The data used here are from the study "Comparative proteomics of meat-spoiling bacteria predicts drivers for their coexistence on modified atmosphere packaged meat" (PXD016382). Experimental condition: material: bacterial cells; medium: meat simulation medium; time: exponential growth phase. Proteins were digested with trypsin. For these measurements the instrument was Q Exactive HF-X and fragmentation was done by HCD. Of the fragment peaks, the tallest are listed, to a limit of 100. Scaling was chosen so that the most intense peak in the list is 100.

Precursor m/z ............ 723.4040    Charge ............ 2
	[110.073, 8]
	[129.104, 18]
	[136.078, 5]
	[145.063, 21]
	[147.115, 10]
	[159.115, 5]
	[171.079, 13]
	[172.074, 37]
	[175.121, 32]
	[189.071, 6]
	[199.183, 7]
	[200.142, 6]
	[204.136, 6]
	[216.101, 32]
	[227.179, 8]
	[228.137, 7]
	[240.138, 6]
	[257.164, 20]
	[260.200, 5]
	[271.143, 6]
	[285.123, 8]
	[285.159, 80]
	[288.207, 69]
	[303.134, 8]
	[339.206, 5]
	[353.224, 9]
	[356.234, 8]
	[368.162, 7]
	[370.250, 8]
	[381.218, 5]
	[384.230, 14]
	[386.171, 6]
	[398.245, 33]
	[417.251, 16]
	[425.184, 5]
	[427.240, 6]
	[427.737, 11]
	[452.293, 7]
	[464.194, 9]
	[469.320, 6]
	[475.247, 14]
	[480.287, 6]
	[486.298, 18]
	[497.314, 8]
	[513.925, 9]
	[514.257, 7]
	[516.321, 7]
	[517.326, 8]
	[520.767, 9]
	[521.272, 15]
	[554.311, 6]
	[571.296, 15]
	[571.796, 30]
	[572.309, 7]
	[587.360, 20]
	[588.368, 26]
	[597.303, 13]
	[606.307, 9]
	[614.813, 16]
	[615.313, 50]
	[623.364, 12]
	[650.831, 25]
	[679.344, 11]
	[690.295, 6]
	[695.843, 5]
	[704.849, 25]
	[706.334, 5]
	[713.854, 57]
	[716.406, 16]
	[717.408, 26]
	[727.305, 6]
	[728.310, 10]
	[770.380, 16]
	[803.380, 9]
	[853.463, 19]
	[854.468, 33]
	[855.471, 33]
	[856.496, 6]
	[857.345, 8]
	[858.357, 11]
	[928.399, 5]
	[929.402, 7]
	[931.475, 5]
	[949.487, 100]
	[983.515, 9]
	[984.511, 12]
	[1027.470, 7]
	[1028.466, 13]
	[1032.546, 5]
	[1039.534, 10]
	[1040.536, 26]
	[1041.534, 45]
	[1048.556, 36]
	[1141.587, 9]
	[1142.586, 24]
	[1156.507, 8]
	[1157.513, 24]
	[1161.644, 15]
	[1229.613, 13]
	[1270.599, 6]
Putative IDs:
#1 GNIIVPNDHPEIK (99%)
Molecular formula: C64H104N18O20; Monoisotopic mass: 1444.7674 Da; Matched intensity: 31%; Backbone bonds with an ion: 8 of 12; Protein: Cobalamin adenosyltransferase (RAK27_04085, A0AAW9JVZ9); Position in protein: 102-114; Taxon: Carnobacterium maltaromaticum
Peak annotations: 110.073 [H immonium], 129.104 [y1-H2O+], 147.115 [y1+], 172.074 [b2+], 257.164 [a3+], 260.200 [y2+], 285.159 [b3+], 370.250 [a4+], 381.218 [b4-NH3+], 398.245 [b4+], 464.194 [int(PNDH)], 469.320 [a5+], 475.247 [y8++], 480.287 [b5-NH3+], 486.298 [y4+], 497.314 [b5+], 520.767 [b10-NH3++], 623.364 [y5+], 690.295 [int(PNDHPE)], 931.475 [y8-H2O+], 949.487 [y8+], 1040.536 [b10-NH3+], 1048.556 [y9+], 1161.644 [y10+]